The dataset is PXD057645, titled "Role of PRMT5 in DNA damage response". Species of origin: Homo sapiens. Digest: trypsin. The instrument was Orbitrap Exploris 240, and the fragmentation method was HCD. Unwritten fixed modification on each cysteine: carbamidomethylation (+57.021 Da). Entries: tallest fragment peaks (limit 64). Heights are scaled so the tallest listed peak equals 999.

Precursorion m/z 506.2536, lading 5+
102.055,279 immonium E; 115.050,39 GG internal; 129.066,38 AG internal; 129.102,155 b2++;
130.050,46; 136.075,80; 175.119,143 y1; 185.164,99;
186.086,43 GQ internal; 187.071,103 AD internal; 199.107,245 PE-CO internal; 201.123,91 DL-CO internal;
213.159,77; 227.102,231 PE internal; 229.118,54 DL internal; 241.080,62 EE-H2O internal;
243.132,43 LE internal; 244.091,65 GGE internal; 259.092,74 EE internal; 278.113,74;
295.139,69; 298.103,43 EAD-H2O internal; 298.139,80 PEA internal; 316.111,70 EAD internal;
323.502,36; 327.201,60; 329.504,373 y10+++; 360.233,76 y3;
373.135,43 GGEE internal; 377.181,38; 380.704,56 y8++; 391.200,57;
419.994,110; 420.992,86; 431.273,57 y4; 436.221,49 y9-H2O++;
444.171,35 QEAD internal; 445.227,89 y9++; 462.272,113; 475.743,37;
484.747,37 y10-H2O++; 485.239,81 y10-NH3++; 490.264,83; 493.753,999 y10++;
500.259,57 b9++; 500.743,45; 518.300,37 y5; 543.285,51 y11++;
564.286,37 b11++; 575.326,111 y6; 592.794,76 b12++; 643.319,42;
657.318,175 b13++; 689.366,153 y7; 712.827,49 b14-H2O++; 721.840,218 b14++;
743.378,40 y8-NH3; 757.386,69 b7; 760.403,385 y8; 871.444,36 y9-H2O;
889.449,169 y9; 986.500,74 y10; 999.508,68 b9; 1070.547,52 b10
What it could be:
1) KKGQEADLEAGGEEVPEANGSAGKR	99%
Molecular formula: C103H171N33O41
Monoisotopic mass: 2526.2310 Da
Bond coverage: 17 of 24
Protein match: Cell growth-regulating nucleolar protein (LYAR, Q9NX58)
Measured neutral mass: 2526.232 Da
Stretches of unproven order: G3-D7, L8-E9, G23-K24